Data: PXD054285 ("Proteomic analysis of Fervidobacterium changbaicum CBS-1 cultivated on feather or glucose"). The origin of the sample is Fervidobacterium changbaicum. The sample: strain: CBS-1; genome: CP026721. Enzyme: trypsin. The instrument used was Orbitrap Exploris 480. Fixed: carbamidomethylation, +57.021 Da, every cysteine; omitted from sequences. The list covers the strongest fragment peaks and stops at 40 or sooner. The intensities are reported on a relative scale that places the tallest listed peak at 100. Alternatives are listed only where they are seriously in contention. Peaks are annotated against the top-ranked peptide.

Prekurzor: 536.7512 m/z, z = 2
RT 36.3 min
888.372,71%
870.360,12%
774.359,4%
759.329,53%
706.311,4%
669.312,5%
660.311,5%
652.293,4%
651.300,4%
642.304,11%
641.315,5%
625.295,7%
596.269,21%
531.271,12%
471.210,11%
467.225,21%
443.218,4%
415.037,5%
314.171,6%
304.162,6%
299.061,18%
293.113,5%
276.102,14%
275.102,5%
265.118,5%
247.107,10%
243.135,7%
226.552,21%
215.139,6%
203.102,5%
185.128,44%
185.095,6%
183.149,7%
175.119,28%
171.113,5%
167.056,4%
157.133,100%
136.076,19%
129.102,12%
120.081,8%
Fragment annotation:
175.12 y1 +R
304.16 y2 +E
467.23 y3 +Y
596.27 y4 +E
759.33 y5 +Y
888.37 y6 +E
185.13 b2 +AL
314.17 b3 +E
870.36 y6-H2O
157.13 a2
215.14 int LE-CO
243.14 int LE
265.12 int EY-CO
275.10 int EY-H2O
293.11 int EY
136.08 Imm-Y
ID: ALEYEYER, 0.99
PTMs: none
Chemical formula: C48H69N11O17
Precursor error: +0.5 ppm
Explained intensity: 68%
Cleavages seen: 6 of 7
Source protein: Aspartyl/glutamyl-tRNA(Asn/Gln) amidotransferase subunit B (gatB, A0ABX5QSJ5)
Taxon: Fervidobacterium changbaicum